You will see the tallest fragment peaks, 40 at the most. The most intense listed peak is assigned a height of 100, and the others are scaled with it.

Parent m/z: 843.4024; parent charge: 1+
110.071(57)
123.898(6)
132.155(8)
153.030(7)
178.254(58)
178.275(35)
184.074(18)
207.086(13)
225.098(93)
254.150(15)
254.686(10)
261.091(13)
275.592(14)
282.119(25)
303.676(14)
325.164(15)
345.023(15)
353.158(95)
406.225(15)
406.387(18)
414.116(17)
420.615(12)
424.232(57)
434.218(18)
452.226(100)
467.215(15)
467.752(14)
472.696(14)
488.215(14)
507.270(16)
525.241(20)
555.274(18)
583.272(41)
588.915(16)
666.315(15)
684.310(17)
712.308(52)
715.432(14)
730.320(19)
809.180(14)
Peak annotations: 225.098 b2; 282.119 b3; 353.158 b4; 452.226 b5; 583.272 b6; 712.308 b7; 434.218 b5-H2O; 325.164 a4; 424.232 a5; 555.274 a6; 684.310 a7; 261.091 ME internal; 110.071 immonium H
Suggested sequence: HSGAVMEL
Confidence: 98%
Chemical formula: C35H58N10O12S
Precursor mass error: -0.6 ppm
Intensity explained: 57%
Order taken from the database: H1-S2

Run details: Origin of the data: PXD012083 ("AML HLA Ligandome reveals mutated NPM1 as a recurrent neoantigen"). In terms of species, the sample is from Homo sapiens. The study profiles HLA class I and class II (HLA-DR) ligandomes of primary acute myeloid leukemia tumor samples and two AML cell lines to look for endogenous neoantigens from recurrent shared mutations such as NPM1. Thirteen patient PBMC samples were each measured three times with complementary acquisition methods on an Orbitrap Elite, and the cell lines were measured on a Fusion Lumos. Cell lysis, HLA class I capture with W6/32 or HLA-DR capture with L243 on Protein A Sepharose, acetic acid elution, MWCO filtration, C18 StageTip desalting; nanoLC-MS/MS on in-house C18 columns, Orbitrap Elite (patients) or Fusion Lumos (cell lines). Sample details: clinical group: acute myeloid leukemia; extract: HLA-bound peptides (immunoprecipitation). Undigested sample; no protease applied. Ions fragmented via HCD.